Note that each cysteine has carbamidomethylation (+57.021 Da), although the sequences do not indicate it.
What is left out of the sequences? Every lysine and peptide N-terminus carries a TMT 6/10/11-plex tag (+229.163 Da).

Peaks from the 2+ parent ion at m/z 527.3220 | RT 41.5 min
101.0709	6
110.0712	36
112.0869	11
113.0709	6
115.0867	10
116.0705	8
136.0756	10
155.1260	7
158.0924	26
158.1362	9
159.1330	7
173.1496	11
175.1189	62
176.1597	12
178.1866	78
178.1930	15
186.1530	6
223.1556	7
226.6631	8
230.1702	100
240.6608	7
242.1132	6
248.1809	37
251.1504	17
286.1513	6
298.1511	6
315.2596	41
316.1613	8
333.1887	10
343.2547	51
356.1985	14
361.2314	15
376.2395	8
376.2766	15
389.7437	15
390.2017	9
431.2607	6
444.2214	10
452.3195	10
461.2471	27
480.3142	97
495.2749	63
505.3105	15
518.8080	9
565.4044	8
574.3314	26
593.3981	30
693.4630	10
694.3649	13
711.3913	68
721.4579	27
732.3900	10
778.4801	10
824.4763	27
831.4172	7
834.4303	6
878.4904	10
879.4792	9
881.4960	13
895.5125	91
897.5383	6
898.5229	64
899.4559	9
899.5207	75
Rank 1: LHIQGTR - 99%
Molecular formula: C43[13C]4H81N14[15N]O12
Theoretical neutral mass: 1052.6294 Da
Error: +0.1 ppm
Explained intensity: 53%
Bonds covered: 6 of 6
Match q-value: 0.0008
From protein: Mitochondrial outer membrane protein SLC25A46 (SLC25A46, Q96AG3)
Protein positions: 341-347
Species: Homo sapiens
Measured neutral mass: 1052.629 Da
Residues the ladder does not order: none
Marked peaks: 175.1189 [y1], 333.1887 [y3], 461.2471 [y4], 574.3314 [y5], 711.3913 [y6], 356.1985 [y6 2+], 343.2547 [b1], 480.3142 [b2], 593.3981 [b3], 721.4579 [b4], 361.2314 [b4 2+], 778.4801 [b5], 389.7437 [b5 2+], 158.0924 [y1-NH3], 316.1613 [y3-NH3], 444.2214 [y4-NH3], 694.3649 [y6-NH3], 431.2607 [b6-H2O 2+], 315.2596 [a1], 452.3195 [a2], 565.4044 [a3], 693.4630 [a4], 518.8080 [prec-NH3 2+], 223.1556 [internal-HI-CO], 251.1504 [internal-HI], 101.0709 [imm(Q)], 110.0712 [imm(H)], 112.0869 [imm(R-NH3)], 230.1702 [intact tag]

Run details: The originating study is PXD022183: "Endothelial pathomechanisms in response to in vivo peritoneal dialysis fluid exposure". This one is from Homo sapiens. Proteolysis was carried out with trypsin. Fragmentation was carried out by HCD, with Q Exactive as the instrument.